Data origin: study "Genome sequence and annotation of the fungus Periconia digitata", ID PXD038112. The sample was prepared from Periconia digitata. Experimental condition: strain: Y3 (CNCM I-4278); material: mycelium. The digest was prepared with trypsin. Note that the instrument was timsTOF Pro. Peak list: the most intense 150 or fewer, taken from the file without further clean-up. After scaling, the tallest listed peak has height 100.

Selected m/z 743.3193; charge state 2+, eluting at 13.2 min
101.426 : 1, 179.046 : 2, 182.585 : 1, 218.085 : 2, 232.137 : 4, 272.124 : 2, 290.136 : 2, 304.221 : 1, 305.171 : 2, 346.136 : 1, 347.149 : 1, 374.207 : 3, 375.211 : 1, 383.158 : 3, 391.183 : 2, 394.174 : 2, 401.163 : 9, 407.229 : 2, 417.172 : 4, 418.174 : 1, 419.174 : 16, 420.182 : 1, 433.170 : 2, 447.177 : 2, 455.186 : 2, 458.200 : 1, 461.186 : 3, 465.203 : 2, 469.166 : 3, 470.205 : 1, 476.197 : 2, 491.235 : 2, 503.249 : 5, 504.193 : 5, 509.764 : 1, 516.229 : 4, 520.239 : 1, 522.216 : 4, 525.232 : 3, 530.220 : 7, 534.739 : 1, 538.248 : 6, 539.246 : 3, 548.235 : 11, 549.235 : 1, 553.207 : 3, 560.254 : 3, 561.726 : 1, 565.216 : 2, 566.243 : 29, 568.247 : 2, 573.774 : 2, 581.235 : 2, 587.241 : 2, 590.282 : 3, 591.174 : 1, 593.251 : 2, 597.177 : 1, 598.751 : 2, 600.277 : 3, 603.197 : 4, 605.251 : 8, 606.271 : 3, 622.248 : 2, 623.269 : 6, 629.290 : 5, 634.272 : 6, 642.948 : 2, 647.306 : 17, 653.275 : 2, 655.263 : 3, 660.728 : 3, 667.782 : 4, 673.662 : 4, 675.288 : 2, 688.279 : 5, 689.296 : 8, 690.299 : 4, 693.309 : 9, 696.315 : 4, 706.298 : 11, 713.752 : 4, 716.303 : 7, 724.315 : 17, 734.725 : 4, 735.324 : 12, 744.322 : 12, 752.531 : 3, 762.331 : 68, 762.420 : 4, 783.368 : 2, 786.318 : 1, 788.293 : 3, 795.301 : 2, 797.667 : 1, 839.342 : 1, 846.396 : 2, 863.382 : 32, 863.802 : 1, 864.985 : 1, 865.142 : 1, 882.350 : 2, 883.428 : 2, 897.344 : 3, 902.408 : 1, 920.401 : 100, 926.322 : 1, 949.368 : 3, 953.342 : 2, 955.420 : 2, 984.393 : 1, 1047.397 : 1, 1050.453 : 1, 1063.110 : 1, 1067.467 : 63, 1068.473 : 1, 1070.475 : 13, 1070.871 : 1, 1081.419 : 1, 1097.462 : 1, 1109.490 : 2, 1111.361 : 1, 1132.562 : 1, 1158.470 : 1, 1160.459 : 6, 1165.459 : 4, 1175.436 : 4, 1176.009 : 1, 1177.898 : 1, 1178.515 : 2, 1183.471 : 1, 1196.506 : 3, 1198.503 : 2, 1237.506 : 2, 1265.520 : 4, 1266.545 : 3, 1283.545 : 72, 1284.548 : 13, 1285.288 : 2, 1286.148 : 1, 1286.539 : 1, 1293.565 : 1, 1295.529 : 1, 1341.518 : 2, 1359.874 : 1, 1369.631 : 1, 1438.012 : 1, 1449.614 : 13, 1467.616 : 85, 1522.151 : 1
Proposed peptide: TTSEFGTN(+0.98)GSEAAGR 99%
Modifications: deamidation on N8
Calculated mass: 1484.6379 Da
From protein: YAG7-like dimerisation domain-containing protein (PDIGIT_LOCUS4164, A0A9W4XGT7)
Protein positions: 40-54
Neutral mass: 1484.624 Da
Residues the ladder does not order: G14-R15
Annotated peaks:
m/z 232.137: y2
m/z 374.207: y4
m/z 503.249: y5
m/z 590.282: y6
m/z 647.306: y7
m/z 762.331: y8
m/z 863.382: y9
m/z 920.401: y10
m/z 1067.467: y11
m/z 1196.506: y12
m/z 598.751: y12++
m/z 1283.545: y13
m/z 290.136: b3
m/z 419.174: b4
m/z 566.243: b5
m/z 623.269: b6
m/z 724.315: b7
m/z 839.342: b8
m/z 1183.471: b12
m/z 629.290: y7-H2O
m/z 1050.453: y11-NH3
m/z 525.232: y11-H2O++
m/z 1178.515: y12-H2O
m/z 1265.520: y13-H2O
m/z 272.124: b3-H2O
m/z 401.163: b4-H2O
m/z 548.235: b5-H2O
m/z 605.251: b6-H2O
m/z 706.298: b7-H2O
m/z 1165.459: b12-H2O
m/z 538.248: a5
m/z 696.315: a7
m/z 375.211: y4 isotope
m/z 549.235: b5-H2O isotope
m/z 1068.473: y11 isotope
m/z 1284.548: y13 isotope